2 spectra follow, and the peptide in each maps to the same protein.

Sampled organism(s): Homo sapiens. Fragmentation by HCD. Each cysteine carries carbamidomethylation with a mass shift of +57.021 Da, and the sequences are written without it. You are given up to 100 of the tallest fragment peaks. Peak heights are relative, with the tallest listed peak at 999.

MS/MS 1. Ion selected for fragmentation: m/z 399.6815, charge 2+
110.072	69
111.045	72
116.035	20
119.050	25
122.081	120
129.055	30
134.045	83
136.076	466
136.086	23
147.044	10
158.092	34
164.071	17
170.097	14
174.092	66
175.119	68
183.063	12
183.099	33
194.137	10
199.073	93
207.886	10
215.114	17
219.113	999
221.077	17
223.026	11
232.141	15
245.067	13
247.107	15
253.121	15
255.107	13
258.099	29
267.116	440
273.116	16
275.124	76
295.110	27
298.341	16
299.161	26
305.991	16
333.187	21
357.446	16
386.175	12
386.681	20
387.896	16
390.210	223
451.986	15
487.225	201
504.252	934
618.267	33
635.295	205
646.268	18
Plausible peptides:
- YMNGTGR - near certain, 99%
Identified fragments:
175.119  y1
232.141  y2
333.187  y3
390.210  y4
504.252  y5
635.295  y6
295.110  b2
158.092  y1-NH3
215.114  y2-NH3
487.225  y5-NH3
618.267  y6-NH3
267.116  a2
136.076  Y immonium

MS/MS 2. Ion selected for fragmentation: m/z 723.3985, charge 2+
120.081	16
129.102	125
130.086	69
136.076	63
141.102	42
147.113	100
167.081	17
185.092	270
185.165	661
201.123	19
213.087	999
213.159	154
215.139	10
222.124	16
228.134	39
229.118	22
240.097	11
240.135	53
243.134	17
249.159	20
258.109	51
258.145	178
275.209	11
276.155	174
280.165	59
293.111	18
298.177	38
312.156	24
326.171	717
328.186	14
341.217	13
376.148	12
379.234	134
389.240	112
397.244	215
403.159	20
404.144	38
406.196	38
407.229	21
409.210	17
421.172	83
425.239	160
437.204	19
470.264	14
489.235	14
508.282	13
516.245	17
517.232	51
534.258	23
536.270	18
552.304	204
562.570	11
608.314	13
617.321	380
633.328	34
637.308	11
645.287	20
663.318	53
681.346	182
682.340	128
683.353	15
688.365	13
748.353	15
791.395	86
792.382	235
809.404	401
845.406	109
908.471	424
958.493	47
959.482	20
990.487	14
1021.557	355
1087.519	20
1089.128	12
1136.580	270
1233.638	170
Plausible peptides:
- LVPDLVQEYIEK - near certain, 99%
Identified fragments:
147.113  y1
276.155  y2
389.240  y3
552.304  y4
681.346  y5
809.404  y6
908.471  y7
1021.557  y8
1136.580  y9
1233.638  y10
617.321  y10++
213.159  b2
425.239  b4
129.102  y1-H2O
130.086  y1-NH3
258.145  y2-H2O
791.395  y6-H2O
792.382  y6-NH3
608.314  y10-H2O++
407.229  b4-H2O
185.165  a2
397.244  a4
185.092  internal-PD-CO
201.123  internal-DL-CO
213.087  internal-PD
215.139  internal-IE-CO
228.134  internal-VQ
229.118  internal-DL
240.097  internal-QE-H2O
243.134  internal-IE
258.109  internal-QE
293.111  internal-EY
312.156  internal-VPD
326.171  internal-PDL
328.186  internal-DLV
341.217  internal-LVQ
403.159  internal-QEY-H2O
406.196  internal-EYI
421.172  internal-QEY
470.264  internal-LVQE
534.258  internal-QEYI
682.340  internal-PDLVQE
136.076  Y immonium

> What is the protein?
Nicotinamide/nicotinic acid mononucleotide adenylyltransferase 1 (NMNAT1, Q9HAN9).

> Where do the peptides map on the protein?
YMNGTGR (34-40), LVPDLVQEYIEK (239-250).

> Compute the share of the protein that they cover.
That is 19 of 279 residues, so 7%.